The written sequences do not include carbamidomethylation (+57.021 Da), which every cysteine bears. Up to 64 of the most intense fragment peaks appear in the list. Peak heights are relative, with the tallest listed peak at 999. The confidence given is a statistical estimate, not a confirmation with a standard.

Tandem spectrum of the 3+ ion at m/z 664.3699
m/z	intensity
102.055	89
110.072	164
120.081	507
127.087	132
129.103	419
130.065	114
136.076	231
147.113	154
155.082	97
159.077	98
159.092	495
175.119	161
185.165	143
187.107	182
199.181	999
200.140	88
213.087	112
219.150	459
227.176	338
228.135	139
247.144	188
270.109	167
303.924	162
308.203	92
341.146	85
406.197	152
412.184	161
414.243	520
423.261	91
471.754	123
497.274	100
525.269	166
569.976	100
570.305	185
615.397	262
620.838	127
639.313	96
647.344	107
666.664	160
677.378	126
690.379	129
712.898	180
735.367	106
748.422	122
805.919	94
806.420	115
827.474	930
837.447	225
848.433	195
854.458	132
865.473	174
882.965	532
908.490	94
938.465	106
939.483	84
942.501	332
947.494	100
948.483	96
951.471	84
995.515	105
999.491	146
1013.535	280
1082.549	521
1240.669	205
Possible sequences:
  LLGPDAAINLADPDGALAKR (prob. 99%)
Mods: none
Theoretical neutral mass: 1990.0847 Da
Intensity explained: 52%
Cleavages seen: 13 of 19
From protein: Dynactin subunit 2 (Dctn2, Q99KJ8)
Observed mass: 1990.088 Da
Stretches of unproven order: P13-D14, G15-K19
Peak identities:
127.09  int GP-CO
155.08  int GP
175.12  y1
199.18  a2
200.14  int AK
213.09  int PD
227.18  b2
228.14  int IN
270.11  int GPD
308.20  y6^2
341.15  int GPDA
414.24  y8^2
471.75  y9^2
525.27  int PDGALA
569.98  y17^3
615.40  y6
620.84  y12^2
677.38  y13^2
712.90  y14^2
748.42  y15^2
805.92  y16^2
806.42  y16^2 iso1
827.47  y8
854.46  y17^2
865.47  b9
882.97  y18^2
942.50  y9
1013.54  y10
1240.67  y12

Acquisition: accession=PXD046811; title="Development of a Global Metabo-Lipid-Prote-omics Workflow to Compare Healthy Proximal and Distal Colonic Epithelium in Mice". Taxon: Mus musculus. Conditions of this sample: genotype: wild type; health: healthy. Protease for the digest: trypsin. The peptide ions were fragmented by HCD; the mass spectrometer was Q Exactive HF-X.